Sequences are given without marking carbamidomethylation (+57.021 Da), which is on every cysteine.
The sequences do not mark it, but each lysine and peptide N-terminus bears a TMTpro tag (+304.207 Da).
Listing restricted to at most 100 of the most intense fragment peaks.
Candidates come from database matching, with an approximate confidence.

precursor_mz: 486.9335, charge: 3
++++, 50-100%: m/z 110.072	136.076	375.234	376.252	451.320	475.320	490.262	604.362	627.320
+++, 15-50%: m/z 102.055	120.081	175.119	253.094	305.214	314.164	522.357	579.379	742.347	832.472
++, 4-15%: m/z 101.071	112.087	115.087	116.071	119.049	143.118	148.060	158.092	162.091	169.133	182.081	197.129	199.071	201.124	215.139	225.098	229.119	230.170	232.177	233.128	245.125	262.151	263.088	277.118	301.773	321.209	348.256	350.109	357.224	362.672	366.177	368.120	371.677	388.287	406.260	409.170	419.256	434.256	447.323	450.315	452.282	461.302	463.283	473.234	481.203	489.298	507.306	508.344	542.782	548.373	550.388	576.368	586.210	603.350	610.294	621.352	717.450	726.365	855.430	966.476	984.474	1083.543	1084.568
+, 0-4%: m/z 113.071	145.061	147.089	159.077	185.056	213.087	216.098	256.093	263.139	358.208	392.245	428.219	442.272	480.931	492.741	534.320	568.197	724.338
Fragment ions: y1 (175.119), y2 (262.151), y3 (375.234), y4 (490.262), y5 (627.320), y5^2 (314.164), y6 (742.347), y6^2 (371.677), y7 (855.430), y7^2 (428.219), y8 (984.474), y8^2 (492.741), y9 (1083.543), b1 (376.252), b2 (475.320), b3 (604.362), b4 (717.450), b5 (832.472), b7 (1084.568), b7^2 (542.782), y1-NH3 (158.092), y2-NH3 (245.125), y3-H2O (357.224), y3-NH3 (358.208), y4-NH3 (473.234), y5-NH3 (610.294), y6-H2O (724.338), y6-H2O^2 (362.672), a1 (348.256), a2 (447.323), a3 (576.368), precursor-H2O^3 (480.931), internal LS (201.124), internal DH-CO (225.098), internal VE (229.119), internal DH (253.094), internal IDH (366.177), internal DHD (368.120), internal IDHD (481.203), imm E (102.055), imm H (110.072), imm R-NH3 (112.087), intact tag (305.214)
Best candidate: AVEIDHDLSR 0.99
Matched intensity: 65%; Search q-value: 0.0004; Neutral mass: 1457.779 Da; Order not shown by the fragments: none

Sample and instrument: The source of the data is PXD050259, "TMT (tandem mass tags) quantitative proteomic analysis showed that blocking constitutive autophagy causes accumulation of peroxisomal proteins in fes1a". The origin of the sample is Arabidopsis thaliana. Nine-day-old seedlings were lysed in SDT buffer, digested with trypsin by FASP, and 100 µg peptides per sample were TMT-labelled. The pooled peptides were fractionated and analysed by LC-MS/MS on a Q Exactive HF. Protease: trypsin. Data were collected with HCD fragmentation on Q Exactive HF.